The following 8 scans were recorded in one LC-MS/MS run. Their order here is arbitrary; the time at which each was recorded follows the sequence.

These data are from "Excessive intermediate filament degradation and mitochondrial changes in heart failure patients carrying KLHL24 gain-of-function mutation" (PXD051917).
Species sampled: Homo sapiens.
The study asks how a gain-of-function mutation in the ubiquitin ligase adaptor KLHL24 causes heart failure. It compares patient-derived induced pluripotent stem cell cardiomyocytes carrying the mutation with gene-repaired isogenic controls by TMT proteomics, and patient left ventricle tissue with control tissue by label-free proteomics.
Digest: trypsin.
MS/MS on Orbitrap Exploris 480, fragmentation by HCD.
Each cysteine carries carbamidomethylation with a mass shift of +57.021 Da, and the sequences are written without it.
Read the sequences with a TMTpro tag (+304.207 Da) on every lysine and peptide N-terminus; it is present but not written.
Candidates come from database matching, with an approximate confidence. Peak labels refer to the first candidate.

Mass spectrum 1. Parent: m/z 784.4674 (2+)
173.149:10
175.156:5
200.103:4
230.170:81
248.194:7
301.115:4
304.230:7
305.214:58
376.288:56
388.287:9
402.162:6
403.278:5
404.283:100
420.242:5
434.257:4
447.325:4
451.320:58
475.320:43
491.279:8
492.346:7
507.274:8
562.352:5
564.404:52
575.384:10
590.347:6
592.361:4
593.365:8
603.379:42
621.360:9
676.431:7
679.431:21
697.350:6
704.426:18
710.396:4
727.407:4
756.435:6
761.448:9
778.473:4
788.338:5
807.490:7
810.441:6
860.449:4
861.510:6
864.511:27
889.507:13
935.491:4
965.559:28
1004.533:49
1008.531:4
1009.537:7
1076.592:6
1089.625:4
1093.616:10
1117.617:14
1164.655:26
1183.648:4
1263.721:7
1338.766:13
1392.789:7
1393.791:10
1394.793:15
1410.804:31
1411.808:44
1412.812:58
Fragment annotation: y1 +K 451.320, y2 +L 564.404, y3 +D 679.431, y4 +Q 807.490, y5 +G 864.511, y6 +T 965.559, y7 +Q 1093.616, y8 +A 1164.655, b1 +V 404.283, b2 +A 475.320, b3 +Q 603.379, b4 +T 704.426, b5 +G 761.448, b6 +Q 889.507, b7 +D 1004.533, b8 +L 1117.617, y7-NH3 1076.592, a1 376.288, a2 447.325, a3 575.384, a4 676.431, a6 861.510, a8 1089.625, int. AQ 200.103, int. GQD 301.115, int. TGQD 402.162, tag ion 305.214
Peptide matches:
#1 VAQTGQDLK - very high
tR = 70.8 min

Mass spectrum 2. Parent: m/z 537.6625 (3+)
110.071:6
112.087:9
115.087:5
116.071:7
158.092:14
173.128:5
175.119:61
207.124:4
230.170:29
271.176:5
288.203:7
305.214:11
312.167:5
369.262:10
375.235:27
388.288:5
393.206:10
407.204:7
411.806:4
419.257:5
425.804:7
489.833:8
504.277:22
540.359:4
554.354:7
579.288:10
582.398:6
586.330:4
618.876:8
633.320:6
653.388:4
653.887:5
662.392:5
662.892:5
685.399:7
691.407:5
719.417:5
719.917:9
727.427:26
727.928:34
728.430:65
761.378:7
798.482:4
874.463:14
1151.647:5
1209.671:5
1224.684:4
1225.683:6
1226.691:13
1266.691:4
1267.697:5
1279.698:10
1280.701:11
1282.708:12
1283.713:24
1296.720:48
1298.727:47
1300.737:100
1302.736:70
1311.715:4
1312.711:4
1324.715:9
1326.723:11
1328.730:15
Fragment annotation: y1 +R 175.119, y2 +L 288.203, y3 +S 375.235, y4 +E 504.277, y5 +E 633.320, y6 +Q 761.378, y7 +I 874.463, b1^2+ +K 369.262, b2^2+ +I 425.804, b3^2+ +Q 489.833, b4^2+ +E 554.354, b5^2+ +E 618.876, b6^2+ +S 662.392, y1-NH3 158.092, y2-NH3 271.176, b6-H2O^2+ 653.388, Imm-R-NH3 112.087, tag ion 305.214, b6-H2O^2+ isotope 653.887, b6^2+ isotope 662.892
Peptide matches:
#1 KIQEESLR - very high
tR = 64.6 min

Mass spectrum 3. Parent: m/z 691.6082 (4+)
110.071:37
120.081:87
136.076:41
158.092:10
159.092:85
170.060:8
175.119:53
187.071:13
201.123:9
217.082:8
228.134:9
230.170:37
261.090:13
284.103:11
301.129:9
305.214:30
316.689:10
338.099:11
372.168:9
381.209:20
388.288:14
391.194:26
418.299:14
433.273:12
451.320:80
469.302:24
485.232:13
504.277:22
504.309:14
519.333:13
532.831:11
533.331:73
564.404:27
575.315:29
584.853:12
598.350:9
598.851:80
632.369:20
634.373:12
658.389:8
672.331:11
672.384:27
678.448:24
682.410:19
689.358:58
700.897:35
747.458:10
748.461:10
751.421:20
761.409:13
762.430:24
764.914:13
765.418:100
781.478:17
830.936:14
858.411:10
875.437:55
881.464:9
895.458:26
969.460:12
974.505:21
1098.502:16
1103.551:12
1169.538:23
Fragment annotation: y1 +R 175.119, y3 +SE 391.194, y4 +I 504.277, y5 +A 575.315, y6 +N 689.358, y7 +W 875.437, y8 +V 974.505, y9 +E 1103.551, b3^2+ +KAE 469.302, b4^2+ +Q 533.331, b5^2+ +M 598.851, b6^2+ +F 672.384, b7^2+ +G 700.897, b8^2+ +E 765.418, b9^2+ +M 830.936, b10^2+ +E 895.458, y1-NH3 158.092, y6-NH3 672.331, y7-NH3 858.411, int. GE 187.071, int. IS 201.123, int. SE 217.082, int. EM 261.090, int. WN 301.129, int. WNA 372.168, Imm-F 120.081, Imm-W 159.092, tag ion 305.214
Peptide matches:
#1 KAEQMFGEMEVWNAISER - very high
tR = 120.0 min

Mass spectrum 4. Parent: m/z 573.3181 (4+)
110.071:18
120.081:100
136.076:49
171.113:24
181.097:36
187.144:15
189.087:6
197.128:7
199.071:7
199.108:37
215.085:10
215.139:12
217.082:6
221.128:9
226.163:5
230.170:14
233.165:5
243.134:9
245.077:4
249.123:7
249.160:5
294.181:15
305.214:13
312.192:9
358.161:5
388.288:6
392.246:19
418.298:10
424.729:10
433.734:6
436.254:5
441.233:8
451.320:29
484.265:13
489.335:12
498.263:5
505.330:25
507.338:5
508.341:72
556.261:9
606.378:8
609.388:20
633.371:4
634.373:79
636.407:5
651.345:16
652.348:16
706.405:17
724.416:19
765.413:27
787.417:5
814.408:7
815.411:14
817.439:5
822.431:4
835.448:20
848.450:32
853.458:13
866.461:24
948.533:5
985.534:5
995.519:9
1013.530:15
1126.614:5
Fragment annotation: y1 +K 451.320, y1^2+ 226.163, y2 +G 508.341, y3 +T 609.388, y4 +D 724.416, y5 +E 853.458, b1 +S 392.246, b2 +L 505.330, b3 +E 634.373, b4 +M 765.413, b5 +T 866.461, b6 +F 1013.530, b7 +I 1126.614, y4-H2O 706.405, y5-H2O 835.448, y6-H2O 948.533, b5-H2O 848.450, b6-H2O 995.519, a3 606.378, a6 985.534, int. PT-CO 171.113, int. PT-H2O 181.097, int. TI-CO 187.144, int. DT-CO 189.087, int. TI-H2O 197.128, int. DT-H2O 199.071, int. PT 199.108, int. TI 215.139, int. DT 217.082, int. TF-CO 221.128, int. LE 243.134, int. ED 245.077, int. TF 249.123, int. IPT-H2O 294.181, int. IPT 312.192, int. IED 358.161, int. PTIE 441.233, int. PTIED 556.261, Imm-F 120.081, tag ion 305.214
Peptide matches:
#1 SLEMTFIPTIEDTGK - very high
tR = 122.8 min

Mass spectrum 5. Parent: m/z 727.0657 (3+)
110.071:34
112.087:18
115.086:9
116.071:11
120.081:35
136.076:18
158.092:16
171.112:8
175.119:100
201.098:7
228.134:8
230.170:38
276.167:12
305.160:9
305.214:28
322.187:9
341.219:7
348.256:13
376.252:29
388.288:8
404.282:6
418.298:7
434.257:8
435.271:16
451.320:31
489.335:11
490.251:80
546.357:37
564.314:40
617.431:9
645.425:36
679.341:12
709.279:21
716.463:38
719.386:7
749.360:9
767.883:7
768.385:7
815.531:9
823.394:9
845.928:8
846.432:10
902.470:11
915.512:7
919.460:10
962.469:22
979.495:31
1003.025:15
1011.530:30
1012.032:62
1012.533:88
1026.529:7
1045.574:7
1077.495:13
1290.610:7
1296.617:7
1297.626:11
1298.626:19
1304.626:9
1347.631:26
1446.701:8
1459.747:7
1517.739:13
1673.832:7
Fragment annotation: y1 +R 175.119, y2 +F 322.187, y3 +L 435.271, y4 +E 564.314, y5 +D 679.341, y8 +GSR 979.495, y8^2+ 490.251, y15^2+ 767.883, y17^2+ +GV 845.928, y18^2+ +L 902.470, b1 +A 376.252, b2 +L 489.335, b3 +G 546.357, b4 +V 645.425, b5 +A 716.463, b6 +V 815.531, y1-NH3 158.092, y2-NH3 305.160, y8-NH3 962.469, y9-NH3 1077.495, y12-NH3 1290.610, y13-NH3 1347.631, y14-NH3 1446.701, y15-NH3 1517.739, y17-NH3 1673.832, a1 348.256, a4 617.431, int. LG 171.112, int. GVA 228.134, int. LGVA 341.219, Imm-R-NH3 112.087, Imm-F 120.081, tag ion 305.214, y15^2+ isotope 768.385, y17^2+ isotope 846.432
Peptide matches:
#1 ALGVAVGGGVDGSRDELFR - very high
tR = 96.9 min

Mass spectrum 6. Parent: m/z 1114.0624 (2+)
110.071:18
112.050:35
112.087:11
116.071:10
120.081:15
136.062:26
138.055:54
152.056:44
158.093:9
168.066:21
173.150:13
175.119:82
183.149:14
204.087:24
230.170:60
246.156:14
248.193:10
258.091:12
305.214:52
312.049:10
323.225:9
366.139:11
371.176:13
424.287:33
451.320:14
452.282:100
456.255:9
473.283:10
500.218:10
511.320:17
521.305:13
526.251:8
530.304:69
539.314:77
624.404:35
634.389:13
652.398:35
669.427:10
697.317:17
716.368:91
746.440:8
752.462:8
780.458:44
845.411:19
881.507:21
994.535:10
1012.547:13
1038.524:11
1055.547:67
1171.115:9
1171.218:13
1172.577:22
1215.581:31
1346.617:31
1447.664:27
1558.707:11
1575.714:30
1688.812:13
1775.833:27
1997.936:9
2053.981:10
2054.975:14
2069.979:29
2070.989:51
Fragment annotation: y1 +R 175.119, y2 +A 246.156, y4 +NI 473.283, y5 +G 530.304, y7 +GE 716.368, y8 +E 845.411, y10 +PI 1055.547, y11 +C 1215.581, y12 +M 1346.617, y13 +T 1447.664, y14 +Q 1575.714, y15 +I 1688.812, y16 +S 1775.833, b1 +F 452.282, b2 +S 539.314, b3 +I 652.398, b4 +Q 780.458, b5 +T 881.507, b6 +M 1012.547, b7 +C 1172.577, y1-NH3 158.093, y4-NH3 456.255, y10-NH3 1038.524, y14-NH3 1558.707, b2-H2O 521.305, b3-H2O 634.389, b6-H2O 994.535, a1 424.287, a2 511.320, a3 624.404, a4 752.462, int. CP 258.091, int. CPI 371.176, int. CPIE 500.218, int. PIEGE 526.251, Imm-R-NH3 112.087, Imm-F 120.081, tag ion 305.214
Peptide matches:
#1 FSIQTMCPIEGEGNIAR - very high
tR = 104.8 min

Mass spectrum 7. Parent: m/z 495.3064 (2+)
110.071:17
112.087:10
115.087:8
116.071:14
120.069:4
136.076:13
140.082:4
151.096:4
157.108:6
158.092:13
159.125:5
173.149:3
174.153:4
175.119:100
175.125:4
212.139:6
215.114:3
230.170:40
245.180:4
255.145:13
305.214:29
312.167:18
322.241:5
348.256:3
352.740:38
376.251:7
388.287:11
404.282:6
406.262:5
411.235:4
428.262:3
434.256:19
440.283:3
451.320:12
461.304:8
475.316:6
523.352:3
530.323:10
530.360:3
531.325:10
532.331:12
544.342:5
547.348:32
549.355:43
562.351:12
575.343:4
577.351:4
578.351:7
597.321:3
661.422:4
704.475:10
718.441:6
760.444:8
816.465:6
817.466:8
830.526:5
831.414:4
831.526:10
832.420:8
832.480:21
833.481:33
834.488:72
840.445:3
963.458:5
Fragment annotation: y1 +R 175.119, y4 +VGP 428.262, b1 +A 376.251, b2 +V 475.316, b3 +S 562.351, b4 +V 661.422, b5 +G 718.441, y1-H2O 157.108, y1-NH3 158.092, y2-NH3 255.145, y3-NH3 312.167, y4-NH3 411.235, b3-H2O 544.342, a1 348.256, Imm-R-NH3 112.087, tag ion 305.214
Peptide matches:
#1 AVSVGPR - very high
tR = 57.4 min

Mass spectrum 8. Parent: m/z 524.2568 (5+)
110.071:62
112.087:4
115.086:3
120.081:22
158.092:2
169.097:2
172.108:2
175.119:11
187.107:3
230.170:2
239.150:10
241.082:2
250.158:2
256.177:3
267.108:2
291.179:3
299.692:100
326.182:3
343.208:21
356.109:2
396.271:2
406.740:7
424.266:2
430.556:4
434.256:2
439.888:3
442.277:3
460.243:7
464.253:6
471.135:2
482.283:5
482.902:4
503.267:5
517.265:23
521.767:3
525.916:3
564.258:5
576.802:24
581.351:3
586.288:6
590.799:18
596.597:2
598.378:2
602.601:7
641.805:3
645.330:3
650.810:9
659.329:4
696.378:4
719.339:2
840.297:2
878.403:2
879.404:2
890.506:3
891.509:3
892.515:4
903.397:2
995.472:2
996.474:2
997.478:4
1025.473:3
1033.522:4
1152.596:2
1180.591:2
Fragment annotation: y1 +R 175.119, y3 +PA 343.208, y3^2+ 172.108, y4^2+ +R 250.158, y5 +V 598.378, y5^2+ 299.692, y7^2+ +VD 406.740, y8^2+ +D 464.253, y9^2+ +D 521.767, y10^2+ +E 586.288, y11^2+ +E 650.810, y12^2+ +H 719.339, b1 +E 434.256, b5^2+ 460.243, b6 +N 1033.522, b6^2+ 517.265, b7 +F 1180.591, b7^2+ 590.799, b8^2+ +H 659.329, b8^3+ 439.888, b9^3+ +E 482.902, b10^3+ +E 525.916, b11^3+ +D 564.258, b12^2+ +D 903.397, b12^3+ 602.601, y1-NH3 158.092, y3-NH3 326.182, y4-NH3 482.283, y5-NH3 581.351, y5-NH3^2+ 291.179, y6-NH3 696.378, y11-H2O^2+ 641.805, a7 1152.596, int. PA 169.097, int. VR 256.177, int. HE 267.108, int. VRPA 424.266, Imm-H 110.071, Imm-R-NH3 112.087, Imm-F 120.081
Peptide matches:
#1 EREAENFHEEDDVDVRPAR - very high
tR = 58.0 min